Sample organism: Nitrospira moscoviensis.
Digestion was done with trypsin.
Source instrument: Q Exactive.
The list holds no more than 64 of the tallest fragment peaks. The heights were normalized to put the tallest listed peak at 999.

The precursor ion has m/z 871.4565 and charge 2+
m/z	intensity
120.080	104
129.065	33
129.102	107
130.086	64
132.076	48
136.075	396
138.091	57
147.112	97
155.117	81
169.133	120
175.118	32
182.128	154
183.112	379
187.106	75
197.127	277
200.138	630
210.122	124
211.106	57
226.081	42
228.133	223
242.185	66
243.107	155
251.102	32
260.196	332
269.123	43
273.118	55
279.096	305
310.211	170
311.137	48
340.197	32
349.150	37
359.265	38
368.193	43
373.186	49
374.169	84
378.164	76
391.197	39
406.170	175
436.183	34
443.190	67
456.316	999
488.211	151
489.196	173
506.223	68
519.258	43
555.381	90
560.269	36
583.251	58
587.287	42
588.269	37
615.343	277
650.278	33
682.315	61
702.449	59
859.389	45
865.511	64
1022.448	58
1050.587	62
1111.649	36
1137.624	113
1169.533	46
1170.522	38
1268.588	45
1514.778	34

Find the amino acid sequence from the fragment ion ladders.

At charge 2+, a precursor m/z of 871.4565 gives a neutral mass of 1740.898 Da.

y series, reading in from the C-terminus, initial value water plus a proton (19.018):
y1 147.112: +128.094 = K
y2 260.196: +113.084 = L/I
y3 359.265: +99.069 = V
y4 456.316: +97.051 = P
y5 555.381: +99.065 = V
y6 702.449: +147.068 = F
y7 865.511: +163.062 = Y
y9 1050.587: +185.076 = a gap consistent with A + N, or G + Q
y10 1137.624: +87.037 = S
y ion 1514.778: +377.154 = an unread stretch
Mass difference, last y ion to MH+: 227.13 = a gap consistent with A + R, or L/I + N, or Q + V

b ions read from the N-terminal end; the starting point is a proton (1.007):
b2 228.133: +227.126 = a gap consistent with A + R, or L/I + N, or Q + V
b3 391.197: +163.064 = Y
b4 506.223: +115.026 = D

Given the precursor mass, the b ion at 506.223 and the y ion at 1137.624 break bonds that are 99.07 apart: V

What the steps support is [gap 227.126]YDVS[gap 185.076]YFVPVLK; they leave the rest open. Leu and Ile weigh the same, so both are written L.

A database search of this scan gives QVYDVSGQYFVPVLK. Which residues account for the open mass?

227.126 = QV (calculated 227.127)
185.076 = GQ (calculated 185.080)
Peptide mass: 1740.909 Da (calculated).

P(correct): 99%
Ions assigned:
147.11 → y1
260.20 → y2
359.27 → y3
456.32 → y4
555.38 → y5
702.45 → y6
865.51 → y7
1050.59 → y9
1137.62 → y10
1514.78 → y13
228.13 → b2
391.20 → b3
506.22 → b4
129.10 → y1-H2O
130.09 → y1-NH3
242.19 → y2-H2O
210.12 → b2-H2O
211.11 → b2-NH3
373.19 → b3-H2O
374.17 → b3-NH3
488.21 → b4-H2O
489.20 → b4-NH3
588.27 → b5-NH3
859.39 → b8-H2O
1022.45 → b9-H2O
1169.53 → b10-H2O
1268.59 → b11-H2O
200.14 → a2
169.13 → int VP-CO
187.11 → int VS
197.13 → int VP
251.10 → int YD-CO
273.12 → int SGQ
279.10 → int YD
310.21 → int PVL
311.14 → int YF
349.15 → int GQY
378.16 → int VYD
436.18 → int SGQY
120.08 → Imm-F
136.08 → Imm-Y